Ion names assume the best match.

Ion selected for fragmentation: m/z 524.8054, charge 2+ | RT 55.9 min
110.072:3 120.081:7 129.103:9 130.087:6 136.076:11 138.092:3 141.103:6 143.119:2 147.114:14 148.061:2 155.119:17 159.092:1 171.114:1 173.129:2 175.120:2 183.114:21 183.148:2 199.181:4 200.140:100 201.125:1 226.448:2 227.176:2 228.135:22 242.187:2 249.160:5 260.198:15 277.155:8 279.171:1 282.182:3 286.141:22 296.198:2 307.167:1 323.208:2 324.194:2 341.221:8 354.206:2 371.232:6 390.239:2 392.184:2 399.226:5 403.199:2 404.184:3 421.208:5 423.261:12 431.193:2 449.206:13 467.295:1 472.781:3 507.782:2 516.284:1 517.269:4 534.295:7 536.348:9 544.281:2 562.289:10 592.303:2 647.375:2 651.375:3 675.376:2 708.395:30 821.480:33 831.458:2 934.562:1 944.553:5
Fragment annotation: [(147.114, "y1"), (260.198, "y2"), (423.261, "y3"), (536.348, "y4"), (651.375, "y5"), (708.395, "y6"), (821.480, "y7"), (934.562, "y8"), (228.135, "b2"), (341.221, "b3"), (129.103, "y1-H2O"), (130.087, "y1-NH3"), (242.187, "y2-H2O"), (323.208, "b3-H2O"), (324.194, "b3-NH3"), (200.140, "a2"), (143.119, "LG-CO internal"), (171.114, "LG internal"), (199.181, "LL-CO internal"), (227.176, "LL internal"), (249.160, "LY-CO internal"), (277.155, "LY internal"), (286.141, "LGD internal"), (390.239, "LYL internal"), (392.184, "DLY internal"), (399.226, "LLGD internal"), (449.206, "GDLY internal"), (136.076, "imm(Y)")]
Candidate peptides:
#1 NLLGDLYLK, 99%
Formula: C49H81N11O14 | Intensity explained: 71% | Backbone bonds with an ion: 8 of 8 | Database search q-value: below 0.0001 | Measured neutral mass: 1047.596 Da | Residues whose order the peaks leave open: none

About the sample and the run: The digesting enzyme was trypsin. MS/MS fragmentation: HCD.